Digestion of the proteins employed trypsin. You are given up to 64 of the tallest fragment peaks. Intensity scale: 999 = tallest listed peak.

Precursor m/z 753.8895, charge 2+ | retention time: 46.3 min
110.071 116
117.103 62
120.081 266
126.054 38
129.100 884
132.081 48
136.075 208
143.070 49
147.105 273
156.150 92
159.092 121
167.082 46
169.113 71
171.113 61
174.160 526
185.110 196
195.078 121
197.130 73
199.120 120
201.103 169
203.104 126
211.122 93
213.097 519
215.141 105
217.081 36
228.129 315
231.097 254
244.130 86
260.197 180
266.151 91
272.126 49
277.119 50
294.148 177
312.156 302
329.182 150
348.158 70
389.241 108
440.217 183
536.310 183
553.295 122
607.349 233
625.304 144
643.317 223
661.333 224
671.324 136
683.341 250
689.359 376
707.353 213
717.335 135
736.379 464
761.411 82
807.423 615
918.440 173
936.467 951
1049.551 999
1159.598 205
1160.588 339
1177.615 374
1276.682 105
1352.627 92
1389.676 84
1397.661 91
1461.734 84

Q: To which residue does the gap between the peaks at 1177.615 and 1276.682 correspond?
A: They sit 99.067 apart, and that matches valine (V) (residue mass 99.068).

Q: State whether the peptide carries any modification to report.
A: None to report.

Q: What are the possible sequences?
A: ETVQLEAEAFELK (prob. 99%)

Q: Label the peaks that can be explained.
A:
ion	m/z
Imm-F	120.081
a2	203.104
b2	231.097
y2	260.197
AEA internal	272.126
FE internal	277.119
b3-H2O	312.156
TVQ internal	329.182
EAF internal	348.158
y3	389.241
b4-H2O	440.217
y4	536.310
b5-H2O	553.295
y5	607.349
y12++	689.359
y6	736.379
y7	807.423
y8-H2O	918.440
y8	936.467
y9	1049.551
y10-H2O	1159.598
y10-NH3	1160.588
y10	1177.615
y11	1276.682

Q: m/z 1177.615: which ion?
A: That's y10 at m/z 1177.615, in other words the last 10 residues (QLEAEAFELK), charge 1+.

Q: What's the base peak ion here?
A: m/z 1049.551 corresponds to y9, i.e. the last 9 residues (LEAEAFELK), charge 1+.